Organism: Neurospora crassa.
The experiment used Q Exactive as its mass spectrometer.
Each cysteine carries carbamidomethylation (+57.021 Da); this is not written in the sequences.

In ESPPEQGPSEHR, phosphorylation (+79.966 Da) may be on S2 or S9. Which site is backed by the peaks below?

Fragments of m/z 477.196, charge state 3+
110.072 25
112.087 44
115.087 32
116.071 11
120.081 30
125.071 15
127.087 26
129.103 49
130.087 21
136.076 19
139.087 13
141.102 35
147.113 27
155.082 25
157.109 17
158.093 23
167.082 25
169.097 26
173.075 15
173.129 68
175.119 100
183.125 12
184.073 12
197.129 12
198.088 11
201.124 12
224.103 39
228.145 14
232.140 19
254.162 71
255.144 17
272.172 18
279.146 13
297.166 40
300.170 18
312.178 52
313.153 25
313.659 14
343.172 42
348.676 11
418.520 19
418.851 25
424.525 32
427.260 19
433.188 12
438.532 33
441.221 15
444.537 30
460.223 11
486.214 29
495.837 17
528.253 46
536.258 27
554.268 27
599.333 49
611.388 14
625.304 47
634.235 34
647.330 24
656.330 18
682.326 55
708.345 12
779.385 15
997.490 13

The site is S2, and the peptide is written ES[Phospho]PPEQGPSEHR. The assignment to S2 agrees with y4 at 528.253, y5 at 625.304 and y6 at 682.326, while the assignment to S9 does not.

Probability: 99%
What each peak is: 175.12 = y1 | 312.18 = y2 | 441.22 = y3 | 528.25 = y4 | 625.30 = y5 | 313.15 = y5^2+ | 682.33 = y6 | 157.11 = y1-H2O | 158.09 = y1-NH3 | 444.54 = prec-H3PO4^3+ | 110.07 = immonium H | 112.09 = immonium R-NH3 | 313.66 = y5^2+ M+1